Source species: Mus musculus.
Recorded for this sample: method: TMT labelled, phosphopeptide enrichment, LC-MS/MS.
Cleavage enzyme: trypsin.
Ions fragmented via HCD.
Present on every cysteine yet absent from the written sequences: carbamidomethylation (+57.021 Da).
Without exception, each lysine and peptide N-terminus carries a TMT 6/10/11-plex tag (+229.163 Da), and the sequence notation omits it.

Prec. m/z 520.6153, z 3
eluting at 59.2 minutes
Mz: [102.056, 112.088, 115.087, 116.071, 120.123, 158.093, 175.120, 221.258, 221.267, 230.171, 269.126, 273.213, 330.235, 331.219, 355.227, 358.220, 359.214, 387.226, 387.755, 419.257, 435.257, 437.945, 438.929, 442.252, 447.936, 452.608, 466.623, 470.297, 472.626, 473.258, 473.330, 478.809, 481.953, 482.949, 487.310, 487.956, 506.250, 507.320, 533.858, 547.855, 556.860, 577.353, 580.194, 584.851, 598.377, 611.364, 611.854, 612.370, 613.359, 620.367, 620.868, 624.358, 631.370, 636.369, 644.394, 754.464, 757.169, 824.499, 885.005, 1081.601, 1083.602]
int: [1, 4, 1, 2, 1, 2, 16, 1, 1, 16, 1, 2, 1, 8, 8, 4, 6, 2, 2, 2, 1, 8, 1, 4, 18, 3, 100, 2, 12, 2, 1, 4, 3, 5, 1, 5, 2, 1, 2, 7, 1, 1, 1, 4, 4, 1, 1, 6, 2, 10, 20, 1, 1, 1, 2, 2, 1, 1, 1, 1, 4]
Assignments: 230.171 = tag ion; 175.120 = y(1)+; 331.219 = y(3)++; 359.214 = b(1)+; 487.956 = p-H3PO4+++; 442.252 = b(2)-CH4SO+; 478.809 = y(6)-H3PO4++; 112.088 = immonium R-NH3; 158.093 = y(1)-NH3+; 644.394 = y(3)-NH3+; 387.755 = y(4)++; 506.250 = b(2)+; 102.056 = immonium E
Suggested sequence: EM(+15.99)IS(+79.97)LKER - 90%
Elemental formula: C58[13C]8H117N14[15N]2O22PS
Theoretical neutral mass: 1558.8196 Da
Mass error: +2.9 ppm
Matched intensity: 21%
Protein match: Catenin delta-2 (Ctnnd2, O35927)
Taxon: Mus musculus
Order not shown by the fragments: I3-S4, K6-E7